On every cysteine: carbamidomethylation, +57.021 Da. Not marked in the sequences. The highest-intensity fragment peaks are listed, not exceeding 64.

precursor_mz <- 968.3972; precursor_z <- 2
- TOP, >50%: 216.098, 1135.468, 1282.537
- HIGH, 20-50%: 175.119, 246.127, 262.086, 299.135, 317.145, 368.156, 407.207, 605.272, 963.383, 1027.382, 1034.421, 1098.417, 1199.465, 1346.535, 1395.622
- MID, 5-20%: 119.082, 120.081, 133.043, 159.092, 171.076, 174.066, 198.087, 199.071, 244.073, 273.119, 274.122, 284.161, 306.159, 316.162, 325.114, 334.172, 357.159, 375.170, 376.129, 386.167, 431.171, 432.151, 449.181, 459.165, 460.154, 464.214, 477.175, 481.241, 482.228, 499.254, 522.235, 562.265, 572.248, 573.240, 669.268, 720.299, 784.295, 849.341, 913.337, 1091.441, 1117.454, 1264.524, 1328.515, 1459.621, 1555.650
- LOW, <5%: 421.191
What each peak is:
120.081,F immonium
133.043,C(cam) immonium
175.119,y1
198.087,b2-H2O
199.071,b2-NH3
216.098,b2
244.073,internal-TC-H2O
246.127,internal-CI-CO
262.086,internal-TC
274.122,internal-CI
299.135,b3-H2O
306.159,y2
317.145,b3
357.159,internal-TCI-H2O
375.170,internal-TCI
376.129,internal-NTC
407.207,y3
421.191,internal-CIF
449.181,a4
459.165,b4-H2O
460.154,b4-NH3
477.175,b4
522.235,y4
572.248,b5-H2O
605.272,y5-CH4SO
669.268,y5
720.299,b6-NH3
784.295,y6
849.341,y7-CH4SO
913.337,y7
963.383,y8-CH4SO
1027.382,y8
1034.421,y9-CH4SO
1098.417,y9
1135.468,b10-NH3
1199.465,y10
1282.537,y11-CH4SO
1328.515,y11-H2O
1346.535,y11
1395.622,y12-CH4SO
1459.621,y12
1555.650,y13-CH4SO
Putative peptide: TNTCIFTANEDM(ox)DTMR
Reliability: near certain, 99%
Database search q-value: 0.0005
Observed mass: 1934.780 Da

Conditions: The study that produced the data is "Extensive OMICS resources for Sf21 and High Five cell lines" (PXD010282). The study covers Spodoptera frugiperda and Trichoplusia ni. Recorded for this sample: strain: Sf21; material: cells; extract: tryptic peptides, high pH reversed-phase prefractionated; method: MaxQuant Andromeda peak list, HCD FTMS. The proteins underwent trypsin digestion. Fragments with a clear isotope pattern were recalculated as singly charged ions.